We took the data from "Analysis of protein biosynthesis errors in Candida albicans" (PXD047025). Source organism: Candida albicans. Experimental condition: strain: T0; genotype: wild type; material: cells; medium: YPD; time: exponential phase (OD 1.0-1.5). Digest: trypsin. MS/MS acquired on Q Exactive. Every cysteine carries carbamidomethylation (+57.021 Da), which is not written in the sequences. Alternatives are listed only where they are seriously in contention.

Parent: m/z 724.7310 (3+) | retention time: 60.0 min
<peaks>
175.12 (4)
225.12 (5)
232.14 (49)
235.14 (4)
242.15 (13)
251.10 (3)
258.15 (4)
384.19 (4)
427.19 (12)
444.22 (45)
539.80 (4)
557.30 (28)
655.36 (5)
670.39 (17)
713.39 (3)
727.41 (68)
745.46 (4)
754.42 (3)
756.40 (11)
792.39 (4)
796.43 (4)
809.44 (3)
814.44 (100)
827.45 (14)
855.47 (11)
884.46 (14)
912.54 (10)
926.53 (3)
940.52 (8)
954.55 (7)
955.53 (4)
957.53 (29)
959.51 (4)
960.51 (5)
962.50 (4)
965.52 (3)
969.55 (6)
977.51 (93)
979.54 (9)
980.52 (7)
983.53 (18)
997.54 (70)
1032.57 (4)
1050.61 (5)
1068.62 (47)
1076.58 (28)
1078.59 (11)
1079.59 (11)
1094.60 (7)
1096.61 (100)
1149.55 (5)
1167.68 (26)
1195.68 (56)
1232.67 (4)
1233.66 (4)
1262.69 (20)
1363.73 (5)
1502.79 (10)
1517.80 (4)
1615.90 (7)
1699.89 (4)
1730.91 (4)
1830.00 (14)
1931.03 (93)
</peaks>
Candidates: {"IQTVDRNIGVVYSGLLPDGR": 0.99}
Modified residues: none; Calculated monoisotopic mass: 2171.1699 Da; Explained intensity: 81%; Cleavages seen: 15 of 19; Species: Candida albicans; Residues whose order the peaks leave open: I1-Q2, D5-R6, N7-I8, P17-D18
Annotation: 175.12 (y1), 232.14 (y2), 444.22 (y4), 557.30 (y5), 670.39 (y6), 727.41 (y7), 814.44 (y8), 977.51 (y9), 1076.58 (y10), 1232.67 (y12), 1730.91 (y16), 1830.00 (y17), 1931.03 (y18), 242.15 (b2), 713.39 (b6), 940.52 (b8), 997.54 (b9), 1096.61 (b10), 1195.68 (b11), 1502.79 (b14), 427.19 (y4-NH3), 796.43 (y8-H2O), 225.12 (b2-NH3), 979.54 (b9-H2O), 980.52 (b9-NH3), 1078.59 (b10-H2O), 1079.59 (b10-NH3), 539.80 (b10-H2O(2+)), 969.55 (a9), 1068.62 (a10), 1167.68 (a11), 251.10 (int YS), 258.15 (int SGL)